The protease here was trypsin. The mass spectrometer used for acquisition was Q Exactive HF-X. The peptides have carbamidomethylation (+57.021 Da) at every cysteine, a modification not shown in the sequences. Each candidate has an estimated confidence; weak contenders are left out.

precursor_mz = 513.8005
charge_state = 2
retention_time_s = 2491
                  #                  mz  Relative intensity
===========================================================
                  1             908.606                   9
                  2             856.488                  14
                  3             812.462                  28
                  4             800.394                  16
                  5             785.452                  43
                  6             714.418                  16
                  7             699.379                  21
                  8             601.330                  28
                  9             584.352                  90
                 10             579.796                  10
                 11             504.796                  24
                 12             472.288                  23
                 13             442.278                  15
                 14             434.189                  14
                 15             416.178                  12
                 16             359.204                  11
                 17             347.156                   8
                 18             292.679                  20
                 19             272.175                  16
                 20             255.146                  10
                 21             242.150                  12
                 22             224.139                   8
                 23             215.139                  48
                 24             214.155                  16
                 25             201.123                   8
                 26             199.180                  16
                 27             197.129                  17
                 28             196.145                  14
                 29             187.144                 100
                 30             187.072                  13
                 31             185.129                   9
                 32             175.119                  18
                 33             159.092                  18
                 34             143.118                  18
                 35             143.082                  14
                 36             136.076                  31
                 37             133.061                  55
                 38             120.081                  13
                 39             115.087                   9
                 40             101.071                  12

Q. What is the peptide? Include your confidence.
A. QLALELSPR
Match probability: 99%

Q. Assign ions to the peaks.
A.
101.071  a1
175.119  y1
214.155  a2
224.139  b2-18
242.150  b2
255.146  y2-17
272.175  y2
359.204  y3
472.288  y4
504.796  precursor-18^2
601.330  y5
714.418  y6
785.452  y7